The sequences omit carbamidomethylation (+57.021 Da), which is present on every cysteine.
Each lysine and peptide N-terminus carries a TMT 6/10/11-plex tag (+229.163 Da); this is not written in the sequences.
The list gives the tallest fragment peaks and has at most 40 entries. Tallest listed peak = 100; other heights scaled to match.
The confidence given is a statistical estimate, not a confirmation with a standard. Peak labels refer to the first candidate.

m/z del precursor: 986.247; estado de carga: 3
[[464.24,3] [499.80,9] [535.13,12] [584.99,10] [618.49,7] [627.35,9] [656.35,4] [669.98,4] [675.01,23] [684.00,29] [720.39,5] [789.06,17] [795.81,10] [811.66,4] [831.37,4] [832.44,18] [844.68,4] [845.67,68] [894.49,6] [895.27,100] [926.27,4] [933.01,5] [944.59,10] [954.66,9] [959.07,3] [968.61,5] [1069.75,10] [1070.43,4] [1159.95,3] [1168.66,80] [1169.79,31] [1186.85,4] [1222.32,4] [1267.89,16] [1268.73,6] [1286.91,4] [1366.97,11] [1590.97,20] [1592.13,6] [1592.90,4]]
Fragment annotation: 464.24 b5++, 499.80 b6++, 584.99 y11++, 627.35 b9++, 656.35 y6, 675.01 b10-H2O++, 684.00 b10++, 789.06 b12++, 795.81 y15++, 845.67 b13++, 895.27 b14++, 944.59 y18++, 1069.75 b7, 1168.66 y11, 1169.79 y11 M+1, 1186.85 b20++, 1222.32 b21++, 1267.89 y12, 1268.73 y12 M+1, 1286.91 b22++, 1366.97 b10, 1590.97 y15, 1592.13 y15 M+1
Best match: KPATAAAPSLPLLVPDQTAAAELPR
Match confidence: 0.99
Modifications: only the fixed ones | Bonds covered: 12 of 24 | Observed mass: 2955.719 Da | Order not fixed by the main ion series: K1-A5, P8-S9, P11-L12, P15-A19, L23-R25

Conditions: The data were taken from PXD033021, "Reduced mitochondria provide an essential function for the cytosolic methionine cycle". Sampled organism(s): Paratrimastix pyriformis. Sample details: material: cells; tmt channels: differential centrifugation subcellular fractions (LOPIT). The proteins were cleaved with trypsin. MS2 spectra: CID, acquired on Orbitrap Fusion. Fragment masses are of low resolution, good to about 0.5 m/z.